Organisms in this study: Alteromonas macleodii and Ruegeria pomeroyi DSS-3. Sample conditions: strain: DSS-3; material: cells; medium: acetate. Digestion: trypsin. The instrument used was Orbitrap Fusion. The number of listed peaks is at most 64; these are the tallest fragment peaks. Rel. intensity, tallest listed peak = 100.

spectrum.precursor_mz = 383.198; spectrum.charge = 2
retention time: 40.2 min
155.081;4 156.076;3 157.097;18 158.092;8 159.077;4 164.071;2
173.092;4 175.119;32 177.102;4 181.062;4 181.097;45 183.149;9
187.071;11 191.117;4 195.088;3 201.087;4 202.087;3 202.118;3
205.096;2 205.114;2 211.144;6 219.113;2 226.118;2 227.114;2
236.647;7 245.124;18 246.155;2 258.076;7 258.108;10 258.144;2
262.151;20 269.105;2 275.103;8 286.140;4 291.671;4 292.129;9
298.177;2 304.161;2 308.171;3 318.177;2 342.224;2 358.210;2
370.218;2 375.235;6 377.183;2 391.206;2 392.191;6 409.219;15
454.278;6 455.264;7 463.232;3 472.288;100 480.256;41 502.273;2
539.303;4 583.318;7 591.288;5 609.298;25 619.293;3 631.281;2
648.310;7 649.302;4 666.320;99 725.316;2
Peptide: VGEAFSR 99%
Elemental formula: C33H52N10O11
Theoretical neutral mass: 764.3817 Da
Intensity explained: 53%
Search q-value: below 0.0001
Source protein: Sulfatase family protein (SPO3593, Q5LMH0)
Species: Ruegeria pomeroyi
Ion assignments:
- 175.119: y1+
- 262.151: y2+
- 409.219: y3+
- 480.256: y4+
- 609.298: y5+
- 666.320: y6+
- 157.097: b2+
- 286.140: b3+
- 158.092: y1-NH3+
- 245.124: y2-NH3+
- 391.206: y3-H2O+
- 392.191: y3-NH3+
- 463.232: y4-NH3+
- 648.310: y6-H2O+
- 258.144: a3+
- 159.077: internal GE-CO
- 173.092: internal EA-CO
- 187.071: internal GE
- 191.117: internal AF-CO
- 201.087: internal EA
- 219.113: internal AF
- 258.108: internal GEA